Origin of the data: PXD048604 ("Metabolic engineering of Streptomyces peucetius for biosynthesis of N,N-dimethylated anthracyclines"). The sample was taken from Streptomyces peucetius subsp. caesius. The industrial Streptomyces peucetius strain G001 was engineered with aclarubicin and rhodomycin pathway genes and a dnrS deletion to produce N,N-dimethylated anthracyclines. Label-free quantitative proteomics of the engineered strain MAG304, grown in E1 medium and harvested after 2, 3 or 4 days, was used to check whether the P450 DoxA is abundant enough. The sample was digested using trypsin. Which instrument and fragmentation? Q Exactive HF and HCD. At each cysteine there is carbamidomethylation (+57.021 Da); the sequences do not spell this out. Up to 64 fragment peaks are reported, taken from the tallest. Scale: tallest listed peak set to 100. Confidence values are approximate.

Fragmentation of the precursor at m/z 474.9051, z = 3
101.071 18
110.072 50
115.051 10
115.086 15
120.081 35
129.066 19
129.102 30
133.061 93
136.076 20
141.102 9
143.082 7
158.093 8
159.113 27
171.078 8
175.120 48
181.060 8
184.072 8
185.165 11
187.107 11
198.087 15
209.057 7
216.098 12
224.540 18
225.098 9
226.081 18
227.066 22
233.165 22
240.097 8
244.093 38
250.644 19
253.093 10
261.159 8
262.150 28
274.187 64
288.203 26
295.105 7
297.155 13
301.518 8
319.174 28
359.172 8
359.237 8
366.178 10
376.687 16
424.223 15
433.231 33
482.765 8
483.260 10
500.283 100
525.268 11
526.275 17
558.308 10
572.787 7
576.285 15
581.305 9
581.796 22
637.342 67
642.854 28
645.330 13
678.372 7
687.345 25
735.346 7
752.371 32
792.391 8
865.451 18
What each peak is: 175.120 (y1); 274.187 (y2); 500.283 (y4); 250.644 (y4++); 637.342 (y5); 319.174 (y5++); 752.371 (y6); 376.687 (y6++); 865.451 (y7); 433.231 (y7++); 482.765 (y8++); 526.275 (y9++); 244.093 (b2); 158.093 (y1-NH3); 483.260 (y4-NH3); 735.346 (y6-NH3); 424.223 (y7-H2O++); 581.305 (y10-H2O++); 581.796 (y10-NH3++); 645.330 (y11-H2O++); 226.081 (b2-H2O); 227.066 (b2-NH3); 216.098 (a2); 159.113 (internal SV-CO); 187.107 (internal SV); 225.098 (internal DH-CO); 253.093 (internal DH); 366.178 (internal IDH); 101.071 (imm(Q)); 110.072 (imm(H))
First choice: DQQSVIDHPEVR
Chance of being right: 0.99
Mods: none; Share of listed intensity explained: 57%